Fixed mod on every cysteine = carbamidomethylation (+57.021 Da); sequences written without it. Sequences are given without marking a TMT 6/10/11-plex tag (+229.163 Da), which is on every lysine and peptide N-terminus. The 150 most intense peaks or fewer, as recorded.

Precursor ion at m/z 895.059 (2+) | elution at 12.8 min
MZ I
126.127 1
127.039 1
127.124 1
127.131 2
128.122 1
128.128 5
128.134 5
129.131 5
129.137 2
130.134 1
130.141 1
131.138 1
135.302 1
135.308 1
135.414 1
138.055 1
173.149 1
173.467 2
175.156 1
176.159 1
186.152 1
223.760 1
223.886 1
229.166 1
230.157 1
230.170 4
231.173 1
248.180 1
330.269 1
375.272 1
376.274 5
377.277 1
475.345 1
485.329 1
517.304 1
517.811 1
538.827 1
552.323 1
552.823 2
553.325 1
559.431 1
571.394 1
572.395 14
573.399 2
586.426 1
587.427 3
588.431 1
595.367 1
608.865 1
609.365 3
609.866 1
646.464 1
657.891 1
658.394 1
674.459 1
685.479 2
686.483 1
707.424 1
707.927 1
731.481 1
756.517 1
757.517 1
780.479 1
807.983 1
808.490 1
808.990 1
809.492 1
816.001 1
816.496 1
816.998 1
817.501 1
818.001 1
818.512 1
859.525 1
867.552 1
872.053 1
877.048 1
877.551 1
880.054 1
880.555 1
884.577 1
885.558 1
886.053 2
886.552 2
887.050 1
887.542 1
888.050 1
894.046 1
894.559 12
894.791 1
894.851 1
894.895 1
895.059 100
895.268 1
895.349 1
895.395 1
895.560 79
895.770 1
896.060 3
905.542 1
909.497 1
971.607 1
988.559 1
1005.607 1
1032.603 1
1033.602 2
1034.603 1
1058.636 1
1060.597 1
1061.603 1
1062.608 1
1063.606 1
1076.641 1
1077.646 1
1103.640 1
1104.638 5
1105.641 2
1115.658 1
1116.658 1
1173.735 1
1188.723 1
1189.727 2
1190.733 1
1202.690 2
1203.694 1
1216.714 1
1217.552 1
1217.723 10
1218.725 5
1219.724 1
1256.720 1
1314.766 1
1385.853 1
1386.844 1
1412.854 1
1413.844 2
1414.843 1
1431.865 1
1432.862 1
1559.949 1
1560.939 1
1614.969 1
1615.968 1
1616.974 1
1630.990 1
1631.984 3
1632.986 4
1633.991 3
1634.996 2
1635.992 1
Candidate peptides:
#1 KSGSSQALPVK (firm)
Calculated monoisotopic mass: 1788.1078 Da
Backbone bonds with an ion: 10 of 10
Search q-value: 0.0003
From protein: SH3b domain-containing protein (CTHT_0004310, G0RZV2)
Position in protein: 252-262
Species: Chaetomium thermophilum
Neutral mass: 1788.103 Da
Order taken from the database: none
Fragment matches:
* 895.059 = parent^2
* 572.395 = y3
* 1217.723 = b8
* 128.134 = tag reporter
* 376.274 = y1
* 128.128 = tag reporter
* 1218.725 = b8 M+1
* 1104.638 = b7
* 129.131 = tag reporter
* 230.170 = intact tag
* 609.365 = b8^2
* 587.427 = b1
* 886.552 = parent-H2O^2 M+1
* 886.053 = parent-H2O^2
* 573.399 = y3 M+1
* 129.137 = tag reporter
* 1202.690 = y10
* 1033.602 = b6
* 1413.844 = b10
* 552.823 = b7^2
* 1189.727 = a8
* 1105.641 = b7 M+1
* 127.131 = tag reporter
* 685.479 = y4
* 131.138 = tag reporter
* 126.127 = tag reporter
* 130.141 = tag reporter
* 127.124 = tag reporter
* 1203.694 = y10 M+1
* 1414.843 = b10 M+1
* 609.866 = b8^2 M+1
* 1076.641 = a7
* 674.459 = b2
* 887.050 = parent-H2O^2 M+2
* 1190.733 = a8 M+1
* 818.512 = b4
* 1385.853 = a10
* 756.517 = y5
* 707.424 = b10^2
* 377.277 = y1 M+1
* 553.325 = b7^2 M+1
* 517.304 = b6^2
* 971.607 = y7
* 559.431 = a1
* 905.542 = b5
* 707.927 = b10^2 M+1
* 1115.658 = y9
* 1034.603 = b6 M+1
* 1005.607 = a6
* 1314.766 = b9
* 731.481 = b3
* 686.483 = y4 M+1
* 657.891 = b9^2
* 877.551 = a5
* 588.431 = b1 M+1
* 884.577 = y6
* 1116.658 = y9 M+1
* 1077.646 = a7 M+1
* 1058.636 = y8
* 130.134 = tag reporter
* 658.394 = b9^2 M+1
* 867.552 = y6-NH3
* 475.345 = y2
* 517.811 = b6^2 M+1
* 1219.724 = b8 M+2
* 231.173 = intact tag M+1
* 646.464 = a2
* 128.122 = tag reporter
* 757.517 = y5 M+1

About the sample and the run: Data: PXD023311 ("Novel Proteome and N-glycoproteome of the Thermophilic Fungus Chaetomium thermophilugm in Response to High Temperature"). Species sampled: Thermochaetoides thermophila. The sample: strain: CGMCC 3.17990; material: mycelium; medium: CCM medium; time: 3 days growth; temperature: 30, 50 and 55 °C mixed in one TMT set; fraction: 7. Digest: trypsin. Fragmentation: HCD; instrument: Q Exactive Plus.